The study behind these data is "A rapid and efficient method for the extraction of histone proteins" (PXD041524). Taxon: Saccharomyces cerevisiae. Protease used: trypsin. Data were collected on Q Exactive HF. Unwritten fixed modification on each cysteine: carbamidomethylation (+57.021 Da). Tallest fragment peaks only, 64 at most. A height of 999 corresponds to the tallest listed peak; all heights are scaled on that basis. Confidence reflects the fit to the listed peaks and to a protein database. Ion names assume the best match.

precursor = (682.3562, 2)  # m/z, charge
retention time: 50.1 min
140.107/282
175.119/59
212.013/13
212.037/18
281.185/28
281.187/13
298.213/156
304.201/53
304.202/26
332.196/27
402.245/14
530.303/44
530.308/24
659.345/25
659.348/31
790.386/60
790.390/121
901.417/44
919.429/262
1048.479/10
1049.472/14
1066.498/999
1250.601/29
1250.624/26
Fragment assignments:
1066.498  y8
919.429  y7
298.213  b2
790.386  y6
175.119  y1
901.417  y7-H2O
530.303  y4
659.348  y5
332.196  int K[Propionyl]F
1250.624  y9
304.202  int K[Propionyl]F-CO
1049.472  y8-NH3
402.245  y3
281.187  b2-NH3
1048.479  y8-H2O
Possible peptides:
- IK[Propionyl]FEMEQNLR	0.90
Modifications: propionylation on K2
Elemental formula: C60H98N16O18S
Calculated mass: 1362.6966 Da
Precursor mass error: +0.9 ppm
Observed mass: 1362.698 Da
Order not shown by the fragments: N8-L9